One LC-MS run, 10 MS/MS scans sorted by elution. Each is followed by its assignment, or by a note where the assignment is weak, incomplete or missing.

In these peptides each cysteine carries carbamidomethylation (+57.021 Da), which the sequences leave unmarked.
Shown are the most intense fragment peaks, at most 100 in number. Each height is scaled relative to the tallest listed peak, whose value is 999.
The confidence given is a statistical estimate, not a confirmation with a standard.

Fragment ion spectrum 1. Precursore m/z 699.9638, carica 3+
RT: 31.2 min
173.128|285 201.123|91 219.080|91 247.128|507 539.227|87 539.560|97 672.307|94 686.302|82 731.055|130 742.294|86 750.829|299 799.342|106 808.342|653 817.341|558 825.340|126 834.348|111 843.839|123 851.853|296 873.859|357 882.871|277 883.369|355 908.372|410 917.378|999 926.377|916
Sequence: EGDTKDKK[+114.0429]DEEEDMSLD
Conf.: 20%
Next best: EGDTKDK[+114.0429]KDEEEDMSLD 20%; EGDTK[+114.0429]DKKDEEEDMSLD 15%
Fragment annotation (best match): 173.128 (SL-28 internal) | 201.123 (SL internal) | 219.080 (MS internal) | 247.128 (y(2)) | 686.302 (b(11)-18^2+) | 750.829 (b(12)-18^2+) | 808.342 (b(13)-18^2+) | 817.341 (b(13)^2+) | 873.859 (b(14)-18^2+) | 882.871 (b(14)^2+) | 883.369 (b(14)^2+ isotope) | 917.378 (b(15)-18^2+) | 926.377 (b(15)^2+)

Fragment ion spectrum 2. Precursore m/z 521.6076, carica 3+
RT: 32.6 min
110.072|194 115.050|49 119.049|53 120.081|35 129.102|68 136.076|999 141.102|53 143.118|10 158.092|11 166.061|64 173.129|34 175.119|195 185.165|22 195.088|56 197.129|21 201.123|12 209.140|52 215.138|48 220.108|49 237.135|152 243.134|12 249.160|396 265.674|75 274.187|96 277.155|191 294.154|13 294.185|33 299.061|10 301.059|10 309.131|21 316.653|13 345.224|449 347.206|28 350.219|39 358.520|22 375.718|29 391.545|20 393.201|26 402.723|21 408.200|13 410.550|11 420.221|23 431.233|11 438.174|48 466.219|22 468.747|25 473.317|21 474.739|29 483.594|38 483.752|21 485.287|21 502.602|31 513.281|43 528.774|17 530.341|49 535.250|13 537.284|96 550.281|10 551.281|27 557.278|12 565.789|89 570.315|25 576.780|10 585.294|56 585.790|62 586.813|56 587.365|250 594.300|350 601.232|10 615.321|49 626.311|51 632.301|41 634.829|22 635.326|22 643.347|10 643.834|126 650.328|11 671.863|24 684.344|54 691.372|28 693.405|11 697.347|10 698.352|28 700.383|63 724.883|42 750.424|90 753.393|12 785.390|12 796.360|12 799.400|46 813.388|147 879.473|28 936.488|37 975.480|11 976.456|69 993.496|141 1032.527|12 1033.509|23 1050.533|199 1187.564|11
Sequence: YLVHGNEYK[+114.0429]AVR
Conf.: 99%
Mass error: +0.5 ppm | Matched intensity: 71% | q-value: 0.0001
Fragment annotation: 110.072 (Imm-H) | 136.076 (Imm-Y) | 158.092 (y(1)-17) | 175.119 (y(1)) | 195.088 (HG internal) | 209.140 (VH-28 internal) | 237.135 (VH internal) | 249.160 (a(2)) | 274.187 (y(2)) | 277.155 (b(2)) | 294.154 (VHG internal) | 294.185 (y(4)^2+) | 309.131 (HGN internal) | 345.224 (y(3)) | 350.219 (LVH internal) | 375.718 (y(5)^2+) | 408.200 (VHGN internal) | 431.233 (y(6)-18^2+) | 438.174 (HGNE internal) | 485.287 (a(4)) | 513.281 (b(4)) | 535.250 (EYK[+114.0429] internal) | 585.294 (y(9)-18^2+) | 585.790 (y(9)-17^2+) | 587.365 (y(4)) | 594.300 (y(9)^2+) | 634.829 (y(10)-18^2+) | 635.326 (y(10)-17^2+) | 643.834 (y(10)^2+) | 684.344 (b(6)) | 691.372 (y(11)-18^2+) | 700.383 (y(11)^2+) | 750.424 (y(5)) | 785.390 (a(7)) | 796.360 (b(7)-17) | 813.388 (b(7)) | 879.473 (y(6)) | 976.456 (b(8)) | 1032.527 (y(8)-18) | 1033.509 (y(8)-17) | 1050.533 (y(8))

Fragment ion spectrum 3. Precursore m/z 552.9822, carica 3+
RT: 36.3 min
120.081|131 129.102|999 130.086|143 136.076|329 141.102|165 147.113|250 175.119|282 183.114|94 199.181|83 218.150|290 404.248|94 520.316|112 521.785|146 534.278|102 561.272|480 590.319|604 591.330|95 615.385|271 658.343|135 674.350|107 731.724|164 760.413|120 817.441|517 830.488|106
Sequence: KLLEGGK[+114.0429]GGIADSVAK
Conf.: 80%
Next best: K[+114.0429]LLEGGKGGIADSVAK 10%
Species: Mus musculus
Fragment annotation (best match): 129.102 (y(1)-18) | 130.086 (y(1)-17) | 147.113 (y(1)) | 218.150 (y(2)) | 404.248 (y(4)) | 521.785 (y(10)-17^2+) | 590.319 (y(6)) | 760.413 (y(8)) | 817.441 (y(9))

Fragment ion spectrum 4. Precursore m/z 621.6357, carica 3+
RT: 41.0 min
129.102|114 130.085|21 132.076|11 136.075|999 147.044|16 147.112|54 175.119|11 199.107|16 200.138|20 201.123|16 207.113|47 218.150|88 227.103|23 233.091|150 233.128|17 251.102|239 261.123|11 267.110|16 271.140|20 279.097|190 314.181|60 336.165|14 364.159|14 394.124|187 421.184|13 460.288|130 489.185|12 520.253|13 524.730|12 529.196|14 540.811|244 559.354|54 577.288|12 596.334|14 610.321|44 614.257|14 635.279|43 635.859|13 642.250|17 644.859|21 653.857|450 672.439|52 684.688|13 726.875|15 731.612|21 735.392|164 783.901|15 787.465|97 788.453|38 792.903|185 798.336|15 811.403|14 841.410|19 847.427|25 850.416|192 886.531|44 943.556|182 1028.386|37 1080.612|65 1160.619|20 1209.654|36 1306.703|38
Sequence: YDDYPEHGVDIVK[+114.0429]AK
Conf.: 99%
Mass error: +0.3 ppm | Matched intensity: 88% | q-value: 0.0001 | Species: Mus musculus
Fragment annotation: 129.102 (y(1)-18) | 130.085 (y(1)-17) | 136.075 (Imm-Y) | 147.112 (y(1)) | 199.107 (PE-28 internal) | 200.138 (y(2)-18) | 201.123 (y(2)-17) | 218.150 (y(2)) | 227.103 (PE internal) | 233.128 (YP-28 internal) | 251.102 (a(2)) | 261.123 (YP internal) | 267.110 (EH internal) | 279.097 (b(2)) | 314.181 (K[+114.0429]A internal) | 364.159 (PEH internal) | 394.124 (b(3)) | 421.184 (PEHG internal) | 460.288 (y(3)) | 489.185 (b(8)^2+) | 520.253 (PEHGV internal) | 540.811 (y(9)^2+) | 559.354 (y(4)) | 635.279 (PEHGVD internal) | 644.859 (y(11)-18^2+) | 653.857 (y(11)^2+) | 672.439 (y(5)) | 726.875 (y(12)-17^2+) | 735.392 (y(12)^2+) | 783.901 (y(13)-18^2+) | 787.465 (y(6)) | 792.903 (y(13)^2+) | 841.410 (y(14)-18^2+) | 850.416 (y(14)^2+) | 886.531 (y(7)) | 943.556 (y(8)) | 1080.612 (y(9)) | 1209.654 (y(10)) | 1306.703 (y(11))

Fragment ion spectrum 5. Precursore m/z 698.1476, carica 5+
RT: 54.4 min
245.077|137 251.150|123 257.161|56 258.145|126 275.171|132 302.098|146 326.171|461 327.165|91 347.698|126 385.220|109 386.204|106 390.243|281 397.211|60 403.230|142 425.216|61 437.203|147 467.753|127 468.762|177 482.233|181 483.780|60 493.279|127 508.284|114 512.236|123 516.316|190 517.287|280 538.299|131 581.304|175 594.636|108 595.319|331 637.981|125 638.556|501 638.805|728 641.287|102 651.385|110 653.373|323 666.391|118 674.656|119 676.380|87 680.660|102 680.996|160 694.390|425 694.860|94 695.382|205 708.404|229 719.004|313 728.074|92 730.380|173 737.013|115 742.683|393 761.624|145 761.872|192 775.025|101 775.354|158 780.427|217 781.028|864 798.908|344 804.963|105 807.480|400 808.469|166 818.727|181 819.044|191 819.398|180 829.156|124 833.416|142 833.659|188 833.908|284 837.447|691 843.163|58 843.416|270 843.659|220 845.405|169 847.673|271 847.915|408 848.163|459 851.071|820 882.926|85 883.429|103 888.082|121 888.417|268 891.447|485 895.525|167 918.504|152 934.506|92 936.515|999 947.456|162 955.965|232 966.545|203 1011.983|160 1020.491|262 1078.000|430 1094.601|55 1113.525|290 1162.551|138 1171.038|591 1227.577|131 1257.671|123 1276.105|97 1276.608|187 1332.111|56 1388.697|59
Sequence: VGSTVHLIEPLDADEEGQHAMYQAK[+114.0429]HLQQK
Conf.: 99%
Mass error: +0.5 ppm | Matched intensity: 58% | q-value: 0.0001 | Species: Mus musculus
Fragment annotation: 245.077 (DE internal) | 251.150 (HL internal) | 257.161 (y(2)-18) | 258.145 (y(2)-17) | 275.171 (y(2)) | 302.098 (DAD internal) | 326.171 (PLD internal) | 327.165 (b(4)-18) | 347.698 (b(7)^2+) | 385.220 (y(3)-18) | 386.204 (y(3)-17) | 397.211 (PLDA internal) | 403.230 (y(3)) | 425.216 (STVH internal) | 468.762 (b(9)^2+) | 483.780 (y(7)^2+) | 493.279 (HLIE internal) | 508.284 (b(10)-18^2+) | 512.236 (PLDAD internal) | 516.316 (y(4)) | 517.287 (b(10)^2+) | 581.304 (b(6)) | 594.636 (y(14)^3+) | 653.373 (y(5)) | 666.391 (a(7)) | 676.380 (b(7)-18) | 680.660 (y(16)^3+) | 680.996 (y(16)^3+ isotope) | 694.390 (b(7)) | 694.860 (y(10)^2+) | 719.004 (y(17)^3+) | 730.380 (y(11)^2+) | 742.683 (y(18)^3+) | 781.028 (y(19)^3+) | 798.908 (y(12)^2+) | 807.480 (b(8)) | 818.727 (y(20)^3+) | 851.071 (y(21)^3+) | 882.926 (y(14)-17^2+) | 883.429 (y(14)-17^2+ isotope) | 891.447 (y(14)^2+) | 918.504 (b(9)-18) | 936.515 (b(9)) | 947.456 (y(15)-17^2+) | 955.965 (y(15)^2+) | 966.545 (y(7)) | 1011.983 (y(16)-17^2+) | 1020.491 (y(16)^2+) | 1078.000 (y(17)^2+) | 1094.601 (y(8)) | 1113.525 (y(18)^2+) | 1171.038 (y(19)^2+) | 1227.577 (y(20)^2+) | 1257.671 (y(9)) | 1276.105 (y(21)^2+) | 1276.608 (y(21)^2+ isotope) | 1332.111 (y(22)-17^2+)

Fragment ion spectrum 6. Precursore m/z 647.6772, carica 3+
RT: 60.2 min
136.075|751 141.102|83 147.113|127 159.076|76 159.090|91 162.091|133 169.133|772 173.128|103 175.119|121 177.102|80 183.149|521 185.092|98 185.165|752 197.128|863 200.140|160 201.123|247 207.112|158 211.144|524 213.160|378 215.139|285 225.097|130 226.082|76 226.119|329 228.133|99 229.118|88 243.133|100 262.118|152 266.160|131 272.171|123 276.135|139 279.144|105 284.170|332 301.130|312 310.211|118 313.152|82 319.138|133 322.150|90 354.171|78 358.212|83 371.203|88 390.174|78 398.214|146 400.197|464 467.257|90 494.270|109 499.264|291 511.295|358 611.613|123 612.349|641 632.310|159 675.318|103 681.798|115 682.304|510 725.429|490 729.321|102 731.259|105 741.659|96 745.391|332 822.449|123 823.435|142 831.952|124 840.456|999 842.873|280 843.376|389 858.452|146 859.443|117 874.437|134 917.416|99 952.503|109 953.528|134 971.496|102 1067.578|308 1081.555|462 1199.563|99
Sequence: GGFQK[+114.0429]LENLDLTLNHK
Conf.: 99%
Mass error: -0.9 ppm | Matched intensity: 30% | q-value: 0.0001 | Species: Mus musculus
Fragment annotation: 147.113 (y(1)) | 262.118 (b(3)) | 266.160 (y(2)-18) | 284.170 (y(2)) | 390.174 (b(4)) | 398.214 (y(3)) | 494.270 (y(4)-17) | 511.295 (y(4)) | 612.349 (y(5)) | 632.310 (b(5)) | 725.429 (y(6)) | 745.391 (b(6)) | 822.449 (y(7)-18) | 823.435 (y(7)-17) | 831.952 (y(13)-17^2+) | 840.456 (y(7)) | 874.437 (b(7)) | 953.528 (y(8)) | 1067.578 (y(9)) | 1199.563 (b(10)-17)

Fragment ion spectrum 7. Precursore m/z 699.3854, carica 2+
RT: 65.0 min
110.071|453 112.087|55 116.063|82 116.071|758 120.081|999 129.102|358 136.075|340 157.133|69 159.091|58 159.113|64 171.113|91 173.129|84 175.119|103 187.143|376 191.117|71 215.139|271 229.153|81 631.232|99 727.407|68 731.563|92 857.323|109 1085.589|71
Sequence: TLDQK[+114.0429]LEGVALP
Conf.: 90%
Mass error: +0.0 ppm | Matched intensity: 31% | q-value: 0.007 | Species: Mus musculus
Fragment annotation: 116.071 (y(1)) | 187.143 (a(2)) | 215.139 (b(2)) | 229.153 (y(2))

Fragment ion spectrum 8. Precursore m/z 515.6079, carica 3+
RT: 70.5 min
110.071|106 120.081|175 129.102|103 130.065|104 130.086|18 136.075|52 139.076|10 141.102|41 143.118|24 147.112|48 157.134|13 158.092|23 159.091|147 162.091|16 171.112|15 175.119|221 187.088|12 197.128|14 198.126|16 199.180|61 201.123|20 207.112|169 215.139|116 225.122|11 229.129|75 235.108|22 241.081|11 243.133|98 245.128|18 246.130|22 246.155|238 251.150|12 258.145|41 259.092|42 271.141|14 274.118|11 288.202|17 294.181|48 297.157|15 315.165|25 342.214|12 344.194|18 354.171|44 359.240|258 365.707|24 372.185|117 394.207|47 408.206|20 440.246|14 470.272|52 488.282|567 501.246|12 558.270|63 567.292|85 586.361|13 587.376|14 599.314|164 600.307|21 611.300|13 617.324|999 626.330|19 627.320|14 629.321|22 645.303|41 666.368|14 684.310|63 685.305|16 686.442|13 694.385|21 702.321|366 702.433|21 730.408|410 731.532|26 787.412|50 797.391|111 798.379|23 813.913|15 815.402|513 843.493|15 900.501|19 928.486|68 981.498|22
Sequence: K[+114.0429]EWSGLLEELAR
Conf.: 99%
Mass error: +1.6 ppm | Matched intensity: 75% | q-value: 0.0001 | Species: Mus musculus
Fragment annotation: 143.118 (GL-28 internal) | 158.092 (y(1)-17) | 159.091 (Imm-W) | 171.112 (GL internal) | 175.119 (y(1)) | 215.139 (LE-28 internal) | 225.122 (LE-18 internal) | 229.129 (y(2)-17) | 241.081 (EE-18 internal) | 243.133 (LE internal) | 246.155 (y(2)) | 258.145 (SGL internal) | 259.092 (EE internal) | 274.118 (WS internal) | 342.214 (y(3)-17) | 344.194 (a(2)) | 359.240 (y(3)) | 365.707 (y(6)^2+) | 372.185 (b(2)) | 408.206 (b(6)^2+) | 470.272 (y(4)-18) | 488.282 (y(4)) | 558.270 (b(3)) | 599.314 (y(5)-18) | 617.324 (y(5)) | 645.303 (b(4)) | 684.310 (b(5)-18) | 702.321 (b(5)) | 730.408 (y(6)) | 787.412 (a(6)) | 797.391 (b(6)-18) | 798.379 (b(6)-17) | 815.402 (b(6)) | 843.493 (y(7)) | 928.486 (b(7))

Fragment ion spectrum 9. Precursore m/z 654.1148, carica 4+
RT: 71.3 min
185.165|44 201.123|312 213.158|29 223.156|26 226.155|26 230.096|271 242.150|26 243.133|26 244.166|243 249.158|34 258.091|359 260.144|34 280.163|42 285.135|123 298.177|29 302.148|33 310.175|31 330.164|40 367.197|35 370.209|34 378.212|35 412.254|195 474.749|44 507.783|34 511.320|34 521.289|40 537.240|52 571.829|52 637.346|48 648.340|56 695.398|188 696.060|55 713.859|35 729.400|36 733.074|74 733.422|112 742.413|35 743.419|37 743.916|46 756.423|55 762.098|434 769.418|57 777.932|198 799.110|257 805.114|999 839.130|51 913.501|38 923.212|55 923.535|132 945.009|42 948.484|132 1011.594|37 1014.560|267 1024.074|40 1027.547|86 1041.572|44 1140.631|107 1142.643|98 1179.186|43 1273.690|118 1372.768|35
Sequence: SLESINSRLQLVMKSGKYVLGYK
Conf.: 99%
Mass error: -2.3 ppm | Matched intensity: 47% | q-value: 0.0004 | Species: Mus musculus
Fragment annotation: 185.165 (LV-28 internal) | 201.123 (b(2)) | 213.158 (LV internal) | 242.150 (LQ internal) | 243.133 (LE internal) | 260.144 (MK internal) | 310.175 (y(2)) | 330.164 (b(3)) | 367.197 (y(3)) | 507.783 (y(9)^2+) | 571.829 (y(10)^2+) | 637.346 (y(11)^2+) | 695.398 (y(18)^3+) | 742.413 (y(6)) | 743.419 (y(13)^2+) | 743.916 (y(13)^2+ isotope) | 762.098 (y(20)^3+) | 805.114 (y(21)^3+) | 1014.560 (y(9)) | 1142.643 (y(10)) | 1273.690 (y(11)) | 1372.768 (y(12))

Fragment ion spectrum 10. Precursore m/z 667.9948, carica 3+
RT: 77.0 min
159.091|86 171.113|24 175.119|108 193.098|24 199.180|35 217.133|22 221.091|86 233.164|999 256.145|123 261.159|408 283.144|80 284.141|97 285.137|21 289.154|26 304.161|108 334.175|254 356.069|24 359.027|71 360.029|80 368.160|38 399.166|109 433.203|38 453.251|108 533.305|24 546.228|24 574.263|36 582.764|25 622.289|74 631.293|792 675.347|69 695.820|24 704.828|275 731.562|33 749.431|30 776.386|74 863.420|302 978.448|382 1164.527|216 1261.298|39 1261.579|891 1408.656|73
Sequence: FLLGYFPWDSTK[+114.0429]EER
Conf.: 99%
Mass error: -0.3 ppm | Matched intensity: 90% | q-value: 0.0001 | Species: Mus musculus
Fragment annotation: 159.091 (Imm-W) | 171.113 (LG internal) | 175.119 (y(1)) | 193.098 (GY-28 internal) | 221.091 (GY internal) | 233.164 (a(2)) | 256.145 (PW-28 internal) | 261.159 (b(2)) | 284.141 (PW internal) | 304.161 (y(2)) | 334.175 (LGY internal) | 368.160 (GYF internal) | 399.166 (PWD internal) | 433.203 (y(3)) | 582.764 (y(8)^2+) | 622.289 (y(9)-18^2+) | 631.293 (y(9)^2+) | 675.347 (y(4)) | 695.820 (y(10)-18^2+) | 704.828 (y(10)^2+) | 776.386 (y(5)) | 863.420 (y(6)) | 978.448 (y(7)) | 1164.527 (y(8)) | 1261.579 (y(9)) | 1408.656 (y(10))

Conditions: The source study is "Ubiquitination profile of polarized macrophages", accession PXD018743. The sample material stems from Mus musculus. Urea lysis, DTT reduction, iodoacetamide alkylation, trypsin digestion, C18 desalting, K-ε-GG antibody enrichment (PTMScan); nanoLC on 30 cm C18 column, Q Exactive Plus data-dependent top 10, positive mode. Conditions of this sample: material: macrophages; treatment: interleukin-4; extract: K-ε-GG ubiquitin remnant peptide enrichment. The protease here was trypsin. Ions fragmented via HCD.